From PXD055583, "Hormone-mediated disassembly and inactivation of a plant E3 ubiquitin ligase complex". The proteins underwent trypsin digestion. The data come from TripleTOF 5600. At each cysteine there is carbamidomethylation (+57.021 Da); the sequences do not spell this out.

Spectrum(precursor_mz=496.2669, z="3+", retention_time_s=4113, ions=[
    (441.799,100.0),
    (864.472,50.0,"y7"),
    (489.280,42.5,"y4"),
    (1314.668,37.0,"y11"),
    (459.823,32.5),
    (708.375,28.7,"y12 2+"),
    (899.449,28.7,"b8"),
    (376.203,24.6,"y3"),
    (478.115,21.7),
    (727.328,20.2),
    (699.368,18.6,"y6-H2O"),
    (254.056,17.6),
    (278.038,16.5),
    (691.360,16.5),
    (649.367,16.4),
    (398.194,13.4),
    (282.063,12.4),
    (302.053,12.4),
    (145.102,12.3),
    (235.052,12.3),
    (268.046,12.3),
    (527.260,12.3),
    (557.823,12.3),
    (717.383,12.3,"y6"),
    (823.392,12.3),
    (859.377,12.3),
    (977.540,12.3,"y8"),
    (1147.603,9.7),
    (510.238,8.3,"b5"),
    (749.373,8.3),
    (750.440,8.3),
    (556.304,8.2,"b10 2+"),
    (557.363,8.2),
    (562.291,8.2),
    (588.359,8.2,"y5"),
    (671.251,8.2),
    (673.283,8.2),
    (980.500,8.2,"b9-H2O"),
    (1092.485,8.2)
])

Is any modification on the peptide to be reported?
No, none to report.

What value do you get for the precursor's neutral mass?
Multiplying (m/z − 1.00728) by 3 gives a neutral mass of 1485.779 Da.

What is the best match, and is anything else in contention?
{"ATAEHLFEVINSR": 0.99}

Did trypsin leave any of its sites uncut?
Missed cleavages: none.

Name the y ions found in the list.
y3, y4, y5, y6, y7, y8, y11 and y12.